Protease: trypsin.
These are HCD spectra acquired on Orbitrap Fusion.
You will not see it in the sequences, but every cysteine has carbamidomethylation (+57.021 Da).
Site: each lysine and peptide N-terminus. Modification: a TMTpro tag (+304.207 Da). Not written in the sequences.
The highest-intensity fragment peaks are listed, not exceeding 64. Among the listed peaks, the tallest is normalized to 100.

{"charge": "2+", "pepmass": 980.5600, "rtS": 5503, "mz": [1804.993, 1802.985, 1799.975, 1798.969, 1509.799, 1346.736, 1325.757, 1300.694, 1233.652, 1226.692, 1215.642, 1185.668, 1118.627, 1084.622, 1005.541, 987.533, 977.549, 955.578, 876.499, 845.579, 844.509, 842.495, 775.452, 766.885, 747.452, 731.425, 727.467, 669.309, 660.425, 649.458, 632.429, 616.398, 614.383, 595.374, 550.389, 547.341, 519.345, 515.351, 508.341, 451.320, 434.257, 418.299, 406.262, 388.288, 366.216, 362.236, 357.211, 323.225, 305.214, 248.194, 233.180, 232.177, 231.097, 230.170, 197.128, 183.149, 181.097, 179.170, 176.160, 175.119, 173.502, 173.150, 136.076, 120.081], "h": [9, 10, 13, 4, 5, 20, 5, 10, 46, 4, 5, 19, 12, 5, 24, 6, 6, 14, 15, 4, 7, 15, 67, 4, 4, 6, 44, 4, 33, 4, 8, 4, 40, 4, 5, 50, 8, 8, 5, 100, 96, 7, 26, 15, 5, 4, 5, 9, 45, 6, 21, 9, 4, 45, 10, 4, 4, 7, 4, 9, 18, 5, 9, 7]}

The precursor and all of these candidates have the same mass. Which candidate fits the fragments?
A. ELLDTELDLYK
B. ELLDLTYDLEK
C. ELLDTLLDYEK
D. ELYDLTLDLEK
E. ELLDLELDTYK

Option: A; peptide: ELLDTELDLYK. Matches among the b and y ions: 18 for A, 8 for B, 10 for C, 4 for D and 10 for E.

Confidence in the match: 99%
Ion assignments:
mz,ion
451.320,y1
434.257,b1
775.452,b4
547.341,b2
1233.652,b8
305.214,cleaved tag
727.467,y3
614.383,y2
660.425,b3
406.262,a1
1005.541,b6
1346.736,b9
1185.668,y7
842.495,y4
876.499,b5
955.578,y5
1118.627,b7
1300.694,y8
136.076,immonium Y
632.429,a3
519.345,a2
987.533,b6-H2O
977.549,a6
1509.799,b10
1215.642,b8-H2O
1084.622,y6
231.097,int. TE
747.452,a4